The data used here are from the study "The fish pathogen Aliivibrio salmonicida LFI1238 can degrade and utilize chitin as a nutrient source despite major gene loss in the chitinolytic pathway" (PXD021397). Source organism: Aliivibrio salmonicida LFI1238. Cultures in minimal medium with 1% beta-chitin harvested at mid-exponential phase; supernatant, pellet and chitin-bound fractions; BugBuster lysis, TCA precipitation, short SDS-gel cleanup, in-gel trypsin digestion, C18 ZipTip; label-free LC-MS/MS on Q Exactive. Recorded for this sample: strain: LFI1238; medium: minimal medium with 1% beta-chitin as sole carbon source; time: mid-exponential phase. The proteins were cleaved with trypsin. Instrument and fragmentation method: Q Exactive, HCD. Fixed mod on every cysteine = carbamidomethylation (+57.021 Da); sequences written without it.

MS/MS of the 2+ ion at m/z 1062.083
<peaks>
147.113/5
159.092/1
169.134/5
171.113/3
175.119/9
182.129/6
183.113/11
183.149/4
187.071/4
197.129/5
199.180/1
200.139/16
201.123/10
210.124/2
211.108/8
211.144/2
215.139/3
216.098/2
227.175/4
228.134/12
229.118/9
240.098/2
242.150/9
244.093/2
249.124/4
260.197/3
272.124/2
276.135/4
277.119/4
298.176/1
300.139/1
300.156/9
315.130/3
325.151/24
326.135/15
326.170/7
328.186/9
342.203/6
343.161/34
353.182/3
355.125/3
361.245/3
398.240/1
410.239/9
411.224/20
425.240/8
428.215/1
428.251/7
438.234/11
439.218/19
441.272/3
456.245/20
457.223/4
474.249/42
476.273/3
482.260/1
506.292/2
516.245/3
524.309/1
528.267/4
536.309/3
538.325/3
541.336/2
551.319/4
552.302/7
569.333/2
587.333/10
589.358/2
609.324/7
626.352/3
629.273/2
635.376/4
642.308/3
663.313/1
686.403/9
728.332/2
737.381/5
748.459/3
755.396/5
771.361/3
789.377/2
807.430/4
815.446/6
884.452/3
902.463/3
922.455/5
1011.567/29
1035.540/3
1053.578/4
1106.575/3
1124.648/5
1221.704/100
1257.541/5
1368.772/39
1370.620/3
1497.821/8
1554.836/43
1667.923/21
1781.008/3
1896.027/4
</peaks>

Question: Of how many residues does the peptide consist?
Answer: The peptide is 19 residues long.

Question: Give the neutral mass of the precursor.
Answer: 2122.151 Da, obtained as 2 × (m/z − 1.00728).

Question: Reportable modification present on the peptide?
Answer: Negative.

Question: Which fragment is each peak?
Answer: y1 = 175.119; y4 = 474.249; y5 = 587.333; y6 = 686.403; y7 = 815.446; y9 = 1011.567; y9++ = 506.292; y10 = 1124.648; y11 = 1221.704; y12 = 1368.772; y13 = 1497.821; y14 = 1554.836; y15 = 1667.923; y16 = 1781.008; y17 = 1896.027; b2 = 228.134; b3 = 343.161; b4 = 456.245; b5 = 569.333; b6 = 626.352; b7 = 755.396; b8 = 902.463; y4-NH3 = 457.223; b2-H2O = 210.124; b2-NH3 = 211.108; b3-H2O = 325.151; b3-NH3 = 326.135; b4-H2O = 438.234; b4-NH3 = 439.218; b5-H2O = 551.319; b5-NH3 = 552.302; b6-NH3 = 609.324; b7-H2O = 737.381; b8-H2O = 884.452; a2 = 200.139; a4 = 428.251; a5 = 541.336; precursor-NH3++ = 1053.578; int(PV-CO) = 169.134; int(LG) = 171.113; int(PL-CO) = 183.149; int(GE) = 187.071; int(PV) = 197.129; int(IL-CO) = 199.180; int(DI-CO) = 201.123; int(PL) = 211.144; int(IL) = 227.175; int(DI) = 229.118; int(EF-CO) = 249.124; int(EF) = 277.119; int(PMA) = 300.139; int(LGE) = 300.156; int(PVE) = 326.170; int(VDI) = 328.186; int(DIL) = 342.203; int(PVEV) = 425.240; int(VDIL) = 441.272; int(PLPVE) = 536.309; int(PVEVI) = 538.325; int(PLPVEV) = 635.376

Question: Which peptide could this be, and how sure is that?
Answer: {"QVDILGEFPLPVEVIPMAR": 0.99}

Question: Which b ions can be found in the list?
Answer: b2, b3, b4, b5, b6, b7 and b8.

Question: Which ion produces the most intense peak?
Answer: The peak at m/z 1221.704 is the ion y11, which here means the last 11 residues (PLPVEVIPMAR), charge 1+.